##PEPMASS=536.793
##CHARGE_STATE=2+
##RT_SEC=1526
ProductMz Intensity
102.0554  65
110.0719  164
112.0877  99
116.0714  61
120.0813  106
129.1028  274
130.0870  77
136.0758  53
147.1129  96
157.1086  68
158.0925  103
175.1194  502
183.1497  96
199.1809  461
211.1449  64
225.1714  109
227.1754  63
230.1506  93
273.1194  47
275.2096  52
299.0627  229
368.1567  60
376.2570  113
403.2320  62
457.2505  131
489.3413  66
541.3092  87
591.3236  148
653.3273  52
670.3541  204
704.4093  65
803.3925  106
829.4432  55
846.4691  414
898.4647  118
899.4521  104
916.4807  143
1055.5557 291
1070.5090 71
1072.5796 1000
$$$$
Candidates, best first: {"RLAAEELDR": "very strong"}
PTMs: none; Formula: C44H77N15O16; Monoisotopic mass: 1071.5673 Da; Share of listed intensity explained: 45%; Residues whose order the peaks leave open: A3-E5, L7-D8
Explained peaks:
* 102.06 = imm(E)
* 112.09 = imm(R-NH3)
* 157.11 = y1-H2O
* 158.09 = y1-NH3
* 175.12 = y1
* 273.12 = y2-NH3
* 403.23 = y3
* 541.31 = b5
* 653.33 = b6-NH3
* 670.35 = b6
* 803.39 = y7
* 898.46 = b8
* 899.45 = y8-NH3
* 916.48 = y8
* 1072.58 = p

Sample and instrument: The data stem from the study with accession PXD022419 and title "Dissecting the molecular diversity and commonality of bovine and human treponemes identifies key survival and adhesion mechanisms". Experimental condition: material: cell pellet. Protease for the digest: trypsin. Instrument of acquisition: Q Exactive.